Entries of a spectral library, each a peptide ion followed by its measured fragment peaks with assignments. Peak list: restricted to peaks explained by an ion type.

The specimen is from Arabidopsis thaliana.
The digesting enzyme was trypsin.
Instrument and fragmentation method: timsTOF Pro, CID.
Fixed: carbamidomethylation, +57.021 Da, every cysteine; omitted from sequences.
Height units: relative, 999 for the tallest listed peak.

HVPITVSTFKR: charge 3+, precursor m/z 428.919
	[209.141, 355] a2
	[450.289, 191] y3
	[515.812, 130] y9-18^2+
	[530.320, 219] b5-18
	[638.366, 999] y5
	[737.437, 126] y6
	[838.486, 114] y7
	[934.552, 110] y8-17
	[951.561, 120] y8
Match confidence: very high, 99%

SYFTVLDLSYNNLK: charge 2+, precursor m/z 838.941
	[251.107, 284] b2
	[374.247, 178] y3
	[380.163, 109] b3-18
	[398.172, 137] b3
	[481.213, 999] b4-18
	[581.322, 109] y10-17^2+
	[598.303, 178] b5
	[651.359, 324] y5
	[704.894, 144] y12-18^2+
	[738.393, 509] y6
	[795.420, 225] y13^2+
	[826.409, 225] b7
	[851.450, 204] y7
	[966.500, 561] y8
	[1079.582, 253] y9
	[1178.660, 218] y10
	[1279.715, 118] y11
Match confidence: high, 90%

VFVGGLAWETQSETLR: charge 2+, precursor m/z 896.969
	[288.203, 295] y2
	[346.218, 216] b3
	[389.253, 265] y3
	[432.265, 203] a5
	[460.258, 213] b5
	[605.328, 714] y5
	[644.392, 511] b7
	[715.357, 200] y13-18^2+
	[764.914, 236] y14-18^2+
	[834.442, 999] y7
	[963.484, 682] y8
	[1149.568, 367] y9
	[1220.611, 305] y10
Match confidence: very high, 99%